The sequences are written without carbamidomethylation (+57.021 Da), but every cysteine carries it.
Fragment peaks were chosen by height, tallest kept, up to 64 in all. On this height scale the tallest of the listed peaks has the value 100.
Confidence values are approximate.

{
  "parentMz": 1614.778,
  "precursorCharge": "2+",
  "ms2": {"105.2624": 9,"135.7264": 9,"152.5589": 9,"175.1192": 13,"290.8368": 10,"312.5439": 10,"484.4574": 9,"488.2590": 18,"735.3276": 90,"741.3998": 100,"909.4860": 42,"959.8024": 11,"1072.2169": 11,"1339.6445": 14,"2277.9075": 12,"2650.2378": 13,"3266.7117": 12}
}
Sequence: FCTGGEAEPSPLGLLLSCGSGSAAPAPGVGQQR, low
Measured neutral mass: 3227.541 Da
Interpreted peaks: 175.1192 is y1, 488.2590 is y4, 741.3998 is y7, 909.4860 is y9, 1339.6445 is y15

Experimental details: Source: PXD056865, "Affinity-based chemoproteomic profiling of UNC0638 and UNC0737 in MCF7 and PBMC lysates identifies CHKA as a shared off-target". The biological material was derived from Homo sapiens. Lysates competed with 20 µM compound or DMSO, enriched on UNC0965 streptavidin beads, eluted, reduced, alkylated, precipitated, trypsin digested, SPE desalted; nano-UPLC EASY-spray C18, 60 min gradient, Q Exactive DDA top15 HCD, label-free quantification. Experimental condition: strain: MCF7; material: whole cell lysate; extract: affinity pull-down on immobilised UNC0965 (biotinylated UNC0638). Protease used: trypsin. Instrument for these spectra: Q Exactive. Fragment m/z values are singly charged equivalents where a charge could be assigned, and as recorded otherwise.